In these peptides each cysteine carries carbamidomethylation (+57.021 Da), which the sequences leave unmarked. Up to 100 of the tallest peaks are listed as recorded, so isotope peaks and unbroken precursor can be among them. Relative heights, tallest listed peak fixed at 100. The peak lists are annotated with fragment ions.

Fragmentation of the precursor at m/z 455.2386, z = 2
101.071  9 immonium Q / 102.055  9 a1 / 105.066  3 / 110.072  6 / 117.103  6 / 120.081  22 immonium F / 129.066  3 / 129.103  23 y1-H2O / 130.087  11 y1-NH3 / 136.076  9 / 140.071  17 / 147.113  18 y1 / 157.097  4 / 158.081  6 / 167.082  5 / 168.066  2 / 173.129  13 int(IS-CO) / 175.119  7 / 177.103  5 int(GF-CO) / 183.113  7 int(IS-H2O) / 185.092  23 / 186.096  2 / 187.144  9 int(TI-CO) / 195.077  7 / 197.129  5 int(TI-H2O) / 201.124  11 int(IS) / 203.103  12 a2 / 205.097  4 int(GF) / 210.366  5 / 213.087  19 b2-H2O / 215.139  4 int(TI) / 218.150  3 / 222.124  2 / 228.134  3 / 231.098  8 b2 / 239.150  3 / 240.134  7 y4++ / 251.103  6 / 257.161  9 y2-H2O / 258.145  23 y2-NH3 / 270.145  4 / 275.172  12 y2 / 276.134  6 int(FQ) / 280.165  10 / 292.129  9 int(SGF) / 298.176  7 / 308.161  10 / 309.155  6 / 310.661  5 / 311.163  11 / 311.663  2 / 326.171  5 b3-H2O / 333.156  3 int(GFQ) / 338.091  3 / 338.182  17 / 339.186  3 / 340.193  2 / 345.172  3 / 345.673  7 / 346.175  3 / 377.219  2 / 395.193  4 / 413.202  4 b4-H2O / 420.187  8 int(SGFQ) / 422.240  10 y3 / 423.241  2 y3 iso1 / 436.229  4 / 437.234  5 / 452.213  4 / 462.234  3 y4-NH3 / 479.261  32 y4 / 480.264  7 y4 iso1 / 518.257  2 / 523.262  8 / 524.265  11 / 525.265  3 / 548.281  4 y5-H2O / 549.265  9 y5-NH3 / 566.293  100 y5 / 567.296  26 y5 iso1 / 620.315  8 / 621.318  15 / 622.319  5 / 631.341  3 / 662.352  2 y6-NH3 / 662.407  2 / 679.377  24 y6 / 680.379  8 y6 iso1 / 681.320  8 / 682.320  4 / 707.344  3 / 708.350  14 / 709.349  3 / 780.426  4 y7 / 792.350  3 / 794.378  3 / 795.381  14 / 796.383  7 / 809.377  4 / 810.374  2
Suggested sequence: ETISGFQK, 99%
PTMs: none; Molecular formula: C40H64N10O14; Monoisotopic mass: 908.4603 Da; Error: +2.5 ppm; Matched intensity: 59%; Observed mass: 908.463 Da; Residues the ladder does not order: none

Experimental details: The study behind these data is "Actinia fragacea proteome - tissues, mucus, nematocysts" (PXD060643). Sample organism: Actinia fragacea. Experimental condition: extract: SDT buffer protein extract, trypsin digest. The digestion used trypsin. Setup: Q Exactive HF, HCD.